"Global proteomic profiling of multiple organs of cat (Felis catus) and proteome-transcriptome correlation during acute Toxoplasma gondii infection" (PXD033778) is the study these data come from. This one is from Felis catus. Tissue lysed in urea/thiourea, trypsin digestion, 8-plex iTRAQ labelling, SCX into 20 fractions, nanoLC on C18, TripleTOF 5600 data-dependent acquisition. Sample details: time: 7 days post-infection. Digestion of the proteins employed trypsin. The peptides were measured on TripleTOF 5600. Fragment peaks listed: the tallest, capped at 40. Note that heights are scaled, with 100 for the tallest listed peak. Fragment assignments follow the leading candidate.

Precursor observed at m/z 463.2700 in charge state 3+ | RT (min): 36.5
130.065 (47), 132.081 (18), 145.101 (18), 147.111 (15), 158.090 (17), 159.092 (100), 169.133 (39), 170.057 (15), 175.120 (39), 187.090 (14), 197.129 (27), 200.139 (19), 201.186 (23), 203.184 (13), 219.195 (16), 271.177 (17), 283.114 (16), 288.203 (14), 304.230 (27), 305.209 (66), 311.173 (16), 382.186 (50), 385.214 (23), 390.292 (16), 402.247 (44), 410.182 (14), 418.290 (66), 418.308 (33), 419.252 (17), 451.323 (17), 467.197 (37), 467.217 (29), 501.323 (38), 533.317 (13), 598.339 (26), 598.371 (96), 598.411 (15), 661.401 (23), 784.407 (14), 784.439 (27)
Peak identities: y1 +R = 175.120 | y2 +L = 288.203 | y3 +N = 402.247 | y4 +V = 501.323 | y5 +P = 598.371 | y7 +GE = 784.439 | b1 +[iTRAQ8plex]-L = 418.290 | b3 +WG = 661.401 | y1-17 = 158.090 | y2-17 = 271.177 | y3-17 = 385.214 | int. PV-28 = 169.133 | int. PV = 197.129 | int. PVN = 311.173 | immonium W = 159.092
Top hit: [iTRAQ8plex]-LWGEPVNLR - high, 99%
Mass error: -3.2 ppm | Precursor neutral mass: 1386.788 Da | Residues whose order the peaks leave open: none